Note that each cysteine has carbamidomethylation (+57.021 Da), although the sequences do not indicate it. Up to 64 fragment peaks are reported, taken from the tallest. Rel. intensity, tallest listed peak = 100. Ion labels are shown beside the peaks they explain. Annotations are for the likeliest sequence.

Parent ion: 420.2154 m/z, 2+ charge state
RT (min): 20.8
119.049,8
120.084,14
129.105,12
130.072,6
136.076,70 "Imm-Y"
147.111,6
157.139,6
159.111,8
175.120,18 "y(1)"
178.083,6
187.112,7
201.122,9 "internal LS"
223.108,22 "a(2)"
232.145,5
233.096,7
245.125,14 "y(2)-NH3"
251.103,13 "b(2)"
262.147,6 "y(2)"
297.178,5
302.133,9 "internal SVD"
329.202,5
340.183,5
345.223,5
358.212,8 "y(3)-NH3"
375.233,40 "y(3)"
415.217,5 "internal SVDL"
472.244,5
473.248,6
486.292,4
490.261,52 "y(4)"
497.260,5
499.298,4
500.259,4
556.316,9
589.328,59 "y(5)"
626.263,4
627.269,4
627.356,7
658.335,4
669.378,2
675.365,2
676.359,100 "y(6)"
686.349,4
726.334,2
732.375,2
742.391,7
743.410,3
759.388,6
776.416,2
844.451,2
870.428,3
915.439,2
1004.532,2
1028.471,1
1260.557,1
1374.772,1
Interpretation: YSVDLSR
Assignment confidence: 0.99
Chemical formula: C36H58N10O13
Calculated monoisotopic mass: 838.4185 Da
Matched intensity: 68%
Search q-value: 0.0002
Protein: Sodium/potassium-transporting ATPase subunit alpha (ATP1A4, G1TE72)
Position in protein: 61-67
Residues whose order the peaks leave open: none

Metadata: Sample: Oryctolagus cuniculus cuniculus. Sample details: strain: paternal line R; material: spermatozoa. The sample was digested using trypsin. These spectra were measured on TripleTOF 5600.